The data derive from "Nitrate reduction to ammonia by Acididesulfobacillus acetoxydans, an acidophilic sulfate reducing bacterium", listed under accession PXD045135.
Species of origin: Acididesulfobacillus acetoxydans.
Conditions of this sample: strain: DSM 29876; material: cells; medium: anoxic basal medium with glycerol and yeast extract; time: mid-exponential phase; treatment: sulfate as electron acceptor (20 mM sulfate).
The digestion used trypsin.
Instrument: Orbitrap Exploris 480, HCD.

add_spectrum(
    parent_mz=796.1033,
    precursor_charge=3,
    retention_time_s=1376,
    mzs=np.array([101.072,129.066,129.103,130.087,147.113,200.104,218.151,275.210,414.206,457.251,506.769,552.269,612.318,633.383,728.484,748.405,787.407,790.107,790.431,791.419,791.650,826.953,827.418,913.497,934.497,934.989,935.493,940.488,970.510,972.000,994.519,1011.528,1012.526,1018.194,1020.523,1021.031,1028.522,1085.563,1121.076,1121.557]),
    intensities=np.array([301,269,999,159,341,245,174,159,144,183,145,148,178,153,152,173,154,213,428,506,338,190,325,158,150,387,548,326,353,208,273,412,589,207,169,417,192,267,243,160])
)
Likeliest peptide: EDLNHTGAHKINNTLGQVLLAK 0.60
Neutral mass: 2385.288 Da
Interpreted peaks:
- imm(Q), 101.072
- y1-H2O+, 129.103
- y1-NH3+, 130.087
- y1+, 147.113
- y2+, 218.151
- b10++, 552.269
- y12-H2O++, 633.383
- parent-H2O+++, 790.107
- parent-NH3+++, 790.431
- b18++, 972.000
- b19++, 1028.522